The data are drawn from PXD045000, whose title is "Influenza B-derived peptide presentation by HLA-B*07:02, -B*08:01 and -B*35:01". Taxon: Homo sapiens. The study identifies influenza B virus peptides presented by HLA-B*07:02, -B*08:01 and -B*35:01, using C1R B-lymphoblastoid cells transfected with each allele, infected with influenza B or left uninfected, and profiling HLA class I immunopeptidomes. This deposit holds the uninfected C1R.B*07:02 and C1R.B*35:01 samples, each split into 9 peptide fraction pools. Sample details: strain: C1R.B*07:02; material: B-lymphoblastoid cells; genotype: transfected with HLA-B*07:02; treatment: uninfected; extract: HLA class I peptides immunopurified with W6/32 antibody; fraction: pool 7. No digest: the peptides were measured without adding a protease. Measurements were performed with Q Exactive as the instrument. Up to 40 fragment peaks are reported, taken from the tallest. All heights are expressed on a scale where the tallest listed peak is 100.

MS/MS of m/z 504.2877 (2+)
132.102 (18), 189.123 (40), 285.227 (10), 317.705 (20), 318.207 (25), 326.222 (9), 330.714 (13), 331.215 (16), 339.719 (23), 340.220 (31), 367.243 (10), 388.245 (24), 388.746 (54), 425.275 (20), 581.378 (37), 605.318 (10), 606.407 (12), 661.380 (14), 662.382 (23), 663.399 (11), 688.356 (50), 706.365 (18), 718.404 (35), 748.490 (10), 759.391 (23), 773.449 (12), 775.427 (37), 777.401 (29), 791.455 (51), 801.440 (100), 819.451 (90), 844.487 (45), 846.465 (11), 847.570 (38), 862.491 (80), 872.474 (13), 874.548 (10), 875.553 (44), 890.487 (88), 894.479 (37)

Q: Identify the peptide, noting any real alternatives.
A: LPRFFGTAV (high)

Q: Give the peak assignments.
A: y2+ at 189.123; y8+ at 894.479; b3+ at 367.243; b5+ at 661.380; b6+ at 718.404; b7+ at 819.451; b8+ at 890.487; b7-H2O+ at 801.440; b8-H2O+ at 872.474; a7+ at 791.455; a8+ at 862.491; PRFFG internal at 605.318; PRFFGT internal at 706.365

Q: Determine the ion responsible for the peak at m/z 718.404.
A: That's b6+ at m/z 718.404, in other words the first 6 residues (LPRFFG), charge 1+.

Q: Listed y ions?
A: y2 and y8.

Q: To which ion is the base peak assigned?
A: m/z 801.440 represents b7-H2O+, namely the first 7 residues (LPRFFGT), charge 1+ after loss of water.

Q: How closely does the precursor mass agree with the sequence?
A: We calculate m/z 504.2873, so the error is +0.8 ppm.